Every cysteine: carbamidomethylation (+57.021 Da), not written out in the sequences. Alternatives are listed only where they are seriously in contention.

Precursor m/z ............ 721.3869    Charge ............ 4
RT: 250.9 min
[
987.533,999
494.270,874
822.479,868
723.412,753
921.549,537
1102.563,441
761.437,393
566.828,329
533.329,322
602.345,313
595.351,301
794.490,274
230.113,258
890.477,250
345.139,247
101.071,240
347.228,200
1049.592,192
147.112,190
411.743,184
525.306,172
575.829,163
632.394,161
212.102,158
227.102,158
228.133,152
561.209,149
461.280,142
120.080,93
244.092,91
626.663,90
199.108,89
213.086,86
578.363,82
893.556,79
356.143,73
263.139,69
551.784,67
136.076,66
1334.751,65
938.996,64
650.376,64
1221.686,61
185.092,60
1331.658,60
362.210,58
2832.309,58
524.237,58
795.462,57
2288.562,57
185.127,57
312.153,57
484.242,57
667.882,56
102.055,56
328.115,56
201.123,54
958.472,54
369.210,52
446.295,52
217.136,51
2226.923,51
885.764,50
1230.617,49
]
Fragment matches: 147.112 y1 +K, 347.228 y3 +TV, 446.295 y4 +V, 533.329 y5 +S, 632.394 y6 +V, 761.437 y7 +E, 890.477 y8 +E, 987.533 y9 +P, 494.270 y9 2+, 1102.563 y10 +D, 551.784 y10 2+, 1230.617 y11 +Q, 1331.658 y12 +T, 595.351 b5, 723.412 b6 +Q, 362.210 b6 2+, 822.479 b7 +V, 411.743 b7 2+, 921.549 b8 +V, 461.280 b8 2+, 1049.592 b9 +Q, 525.306 b9 2+, 575.829 b10 2+ +T, 1221.686 b11 +A, 667.882 b12 2+ +L, 566.828 b10-H2O 2+, 602.345 b11-H2O 2+, 938.996 b17-H2O 2+, 794.490 a7, 893.556 a8, 185.092 internal-DP-CO, 185.127 internal-AL, 199.108 internal-PE-CO, 201.123 internal-LS, 212.102 internal-QT-H2O, 213.086 internal-DP, 227.102 internal-PE, 228.133 internal-QV, 230.113 internal-QT, 244.092 internal-DQ, 345.139 internal-TQD, 356.143 internal-PEE, 101.071 Q immonium, 102.055 E immonium
Leading candidate: RPLIDQVVQTALSETQDPEEVSVTVK isolated at M+1 (0.90)
Modified residues: none; Chemical formula: C124H209N33O45; Calculated mass: 2880.5080 Da; Explained intensity: 89%; Bonds covered: 19 of 25; Protein: Clathrin heavy chain 1 (CLTC, Q00610); Protein positions: 968-993; Observed mass: 2881.518 Da (M+1 peak); Order not shown by the fragments: R1-D5, S13-E14, T24-V25

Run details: Species of origin: Homo sapiens. Recorded for this sample: fraction: 08. Digestion: trypsin. Peptide fragmentation: HCD.